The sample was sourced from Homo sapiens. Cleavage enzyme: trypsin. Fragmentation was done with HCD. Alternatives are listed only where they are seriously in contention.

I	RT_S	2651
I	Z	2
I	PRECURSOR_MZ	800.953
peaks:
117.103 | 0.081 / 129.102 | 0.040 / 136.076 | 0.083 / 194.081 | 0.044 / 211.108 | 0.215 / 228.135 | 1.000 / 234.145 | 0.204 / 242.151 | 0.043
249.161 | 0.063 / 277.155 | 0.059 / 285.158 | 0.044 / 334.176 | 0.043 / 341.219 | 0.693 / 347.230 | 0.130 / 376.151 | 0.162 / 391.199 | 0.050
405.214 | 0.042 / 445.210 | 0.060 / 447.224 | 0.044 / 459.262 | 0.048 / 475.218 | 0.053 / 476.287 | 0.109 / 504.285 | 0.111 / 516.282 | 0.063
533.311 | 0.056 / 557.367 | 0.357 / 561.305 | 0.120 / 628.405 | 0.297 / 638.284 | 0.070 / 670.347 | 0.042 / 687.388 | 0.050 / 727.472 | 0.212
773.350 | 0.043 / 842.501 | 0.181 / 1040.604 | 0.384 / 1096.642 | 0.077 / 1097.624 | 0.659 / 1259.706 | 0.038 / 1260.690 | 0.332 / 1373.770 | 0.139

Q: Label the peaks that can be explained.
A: 234.145 = y2; 347.230 = y3; 557.367 = y5; 628.405 = y6; 727.472 = y7; 842.501 = y8; 1040.604 = y10; 1097.624 = y11; 1260.690 = y12; 1373.770 = y13; 687.388 = y13++; 228.135 = b2; 341.219 = b3; 504.285 = b4; 561.305 = b5; 129.102 = y1-H2O; 211.108 = b2-NH3; 476.287 = a4; 533.311 = a5; 242.151 = QL internal; 249.161 = LY-CO internal; 277.155 = LY internal; 334.176 = LYG internal; 405.214 = QLY internal; 136.076 = immonium Y

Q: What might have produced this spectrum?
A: VQLYGPTN[+0.9840]VAPIISK
Reliability: 0.99

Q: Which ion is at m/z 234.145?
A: The peak at m/z 234.145 is assigned to y2, which represents the last 2 residues (SK), charge 1+.

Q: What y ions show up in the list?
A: y2, y3, y5, y6, y7, y8, y10, y11, y12 and y13.